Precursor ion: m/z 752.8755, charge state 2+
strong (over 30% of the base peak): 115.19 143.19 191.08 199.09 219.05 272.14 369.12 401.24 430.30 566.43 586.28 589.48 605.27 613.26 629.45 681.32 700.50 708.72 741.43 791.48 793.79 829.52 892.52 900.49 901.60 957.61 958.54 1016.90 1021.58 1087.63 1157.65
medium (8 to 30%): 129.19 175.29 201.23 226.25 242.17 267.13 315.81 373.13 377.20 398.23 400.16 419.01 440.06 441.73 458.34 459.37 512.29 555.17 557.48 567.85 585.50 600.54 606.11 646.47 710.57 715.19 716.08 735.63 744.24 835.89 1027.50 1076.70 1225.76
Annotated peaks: 175.29: y1, 191.08: a2, 201.23: b2-H2O, 219.05: b2, 401.24: b4-H2O, 459.37: y4, 512.29: y5-H2O, 605.27: b6, 629.45: y6, 700.50: y7, 744.24: precursor-H2O²⁺, 829.52: y8, 900.49: y9, 901.60: y9 isotope, 957.61: y10, 1157.65: y12
Candidates, best first:
  AFEAEGAEAVANAVR (firm)
Chemical formula: C64H101N19O23
Monoisotopic mass: 1503.7318 Da
Matched intensity: 27%

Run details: Sampled organism(s): Methylorubrum extorquens PA1. Recorded for this sample: strain: PA1; material: bacterial cells; setting: in planta (Arabidopsis thaliana phyllosphere). Proteins were cut into peptides with trypsin. The spectra come from Orbitrap Fusion, and fragmentation was by HCD. Low-resolution MS/MS; allow 0.5 m/z on fragment masses.